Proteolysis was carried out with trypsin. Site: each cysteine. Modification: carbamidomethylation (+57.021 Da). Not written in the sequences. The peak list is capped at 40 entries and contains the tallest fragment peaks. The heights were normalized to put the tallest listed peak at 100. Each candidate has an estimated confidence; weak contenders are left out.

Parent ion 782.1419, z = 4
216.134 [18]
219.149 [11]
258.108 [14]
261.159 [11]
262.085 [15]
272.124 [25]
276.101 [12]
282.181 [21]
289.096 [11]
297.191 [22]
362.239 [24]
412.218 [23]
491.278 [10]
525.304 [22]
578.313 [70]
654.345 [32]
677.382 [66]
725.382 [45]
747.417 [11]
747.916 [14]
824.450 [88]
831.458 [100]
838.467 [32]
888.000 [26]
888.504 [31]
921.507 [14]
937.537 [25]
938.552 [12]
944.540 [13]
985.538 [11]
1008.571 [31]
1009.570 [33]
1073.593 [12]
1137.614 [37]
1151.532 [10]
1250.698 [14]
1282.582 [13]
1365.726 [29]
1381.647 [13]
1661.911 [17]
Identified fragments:
| m/z | ion |
|---|---|
| 831.458 | y15++ |
| 824.450 | y7 |
| 578.313 | y5 |
| 677.382 | y6 |
| 1137.614 | y10 |
| 1009.570 | y9 isotope |
| 654.345 | internal PAKDIE |
| 888.504 | y16++ isotope |
| 1008.571 | y9 |
| 1365.726 | y12 |
| 888.000 | y16++ |
| 272.124 | b3-H2O |
| 937.537 | y8 |
| 362.239 | y3 |
| 412.218 | internal PAKD |
| 297.191 | internal PAK |
| 525.304 | internal PAKDI |
| 282.181 | internal LPA |
| 216.134 | internal SK |
| 1661.911 | y15 |
| 262.085 | internal TC |
| 1250.698 | y11 |
| 747.916 | y13++ isotope |
| 258.108 | internal QE |
| 944.540 | y17++ |
| 276.101 | internal QM[Oxidation] |
| 747.417 | y13++ |
| 289.096 | internal CQ |
| 261.159 | internal LF |
| 491.278 | y4 |
Shortlist:
* STTCQQQM[Oxidation]QELLPAKDIEALFVSESKK (confident, 99%)
Chemical formula: C133H221N35O47S2
Error: -1.1 ppm
Intensity explained: 83%
Cleavages seen: 14 of 26
Neutral mass: 3124.538 Da
Residues whose order the peaks leave open: S1-E10, P13-A14, S25-K27